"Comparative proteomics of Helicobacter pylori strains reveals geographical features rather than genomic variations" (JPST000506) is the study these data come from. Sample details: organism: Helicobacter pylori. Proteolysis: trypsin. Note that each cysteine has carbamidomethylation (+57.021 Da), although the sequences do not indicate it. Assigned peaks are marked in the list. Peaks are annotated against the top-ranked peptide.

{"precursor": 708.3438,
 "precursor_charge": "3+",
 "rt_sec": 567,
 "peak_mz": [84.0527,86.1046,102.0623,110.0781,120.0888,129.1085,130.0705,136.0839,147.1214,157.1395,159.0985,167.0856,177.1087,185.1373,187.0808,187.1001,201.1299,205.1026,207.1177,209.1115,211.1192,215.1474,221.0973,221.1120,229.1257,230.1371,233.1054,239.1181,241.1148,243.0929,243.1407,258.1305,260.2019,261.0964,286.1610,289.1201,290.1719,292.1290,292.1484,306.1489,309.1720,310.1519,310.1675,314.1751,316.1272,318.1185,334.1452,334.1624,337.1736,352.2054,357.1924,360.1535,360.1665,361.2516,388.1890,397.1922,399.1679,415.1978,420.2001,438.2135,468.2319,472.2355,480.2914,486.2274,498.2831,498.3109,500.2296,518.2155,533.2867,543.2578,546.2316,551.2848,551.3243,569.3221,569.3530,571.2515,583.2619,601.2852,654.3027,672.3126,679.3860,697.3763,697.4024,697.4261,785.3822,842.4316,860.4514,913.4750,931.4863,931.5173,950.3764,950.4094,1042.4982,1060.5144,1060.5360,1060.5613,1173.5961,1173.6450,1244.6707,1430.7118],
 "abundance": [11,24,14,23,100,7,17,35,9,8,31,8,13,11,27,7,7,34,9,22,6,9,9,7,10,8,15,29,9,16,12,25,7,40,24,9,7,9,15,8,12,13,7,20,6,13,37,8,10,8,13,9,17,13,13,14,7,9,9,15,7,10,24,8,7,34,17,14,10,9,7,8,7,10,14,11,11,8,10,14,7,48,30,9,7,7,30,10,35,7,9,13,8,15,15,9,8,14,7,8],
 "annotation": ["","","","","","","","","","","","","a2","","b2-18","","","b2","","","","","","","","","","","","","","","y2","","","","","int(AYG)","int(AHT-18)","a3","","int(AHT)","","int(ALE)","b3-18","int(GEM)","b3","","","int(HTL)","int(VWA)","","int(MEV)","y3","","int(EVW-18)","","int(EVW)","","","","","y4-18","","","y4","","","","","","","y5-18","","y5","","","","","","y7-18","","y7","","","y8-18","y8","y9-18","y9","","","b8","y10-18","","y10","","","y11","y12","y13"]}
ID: FGEMEVWALEAYGAAHTLK
Confidence: 99%
Modified residues: none
Chemical formula: C98H143N23O28S
Bonds covered: 13 of 18
Protein's organism: Helicobacter pylori
Neutral mass: 2122.010 Da